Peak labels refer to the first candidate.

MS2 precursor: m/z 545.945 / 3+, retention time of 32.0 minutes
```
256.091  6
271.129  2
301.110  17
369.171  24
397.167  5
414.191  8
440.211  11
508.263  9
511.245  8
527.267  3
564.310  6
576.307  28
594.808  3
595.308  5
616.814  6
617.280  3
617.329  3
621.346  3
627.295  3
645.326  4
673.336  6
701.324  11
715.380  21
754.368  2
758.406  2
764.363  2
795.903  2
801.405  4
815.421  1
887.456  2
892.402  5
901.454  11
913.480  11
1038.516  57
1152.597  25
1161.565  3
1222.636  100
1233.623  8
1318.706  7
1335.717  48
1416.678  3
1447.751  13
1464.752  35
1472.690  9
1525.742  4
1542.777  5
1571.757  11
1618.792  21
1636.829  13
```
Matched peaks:
b3 301.110
b4-NH3 397.167
b4 414.191
int(AIHW) 508.263
y8-NH3^2 511.245
y9^2 576.307
y6 715.380
y7 901.454
y8 1038.516
y10 1222.636
y11-NH3 1318.706
y11 1335.717
y12-NH3 1447.751
y12 1464.752
b13-NH3 1472.690
Leading candidate: GNELAIHWHGVFQK - 0.99
Modifications: none
Molecular formula: C76H110N22O19
Theoretical neutral mass: 1634.8318 Da
Intensity explained: 63%
Protein: Laccase BP76 (A0A0S3AND7)
Protein positions: 132-145

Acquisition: Origin (species): Neocapritermes taracua. The study determines the structure of the native blue laccase BP76 that termite workers store externally for suicidal colony defence. A single LC-MS/MS run of digested purified protein was used to characterise the modification product of a K189–C292 crosslink and to confirm suspected sequence mutations. Purified BP76 reduced with TCEP, alkylated with chloroacetamide, digested with LysC then trypsin; nanoLC on C18 (5–35% ACN, 35 min) coupled to timsTOF SCP, positive-mode DDA PASEF. Recorded for this sample: material: purified blue laccase BP76 protein; extract: LysC and trypsin digest. The proteins underwent trypsin digestion. For these measurements the instrument was timsTOF SCP.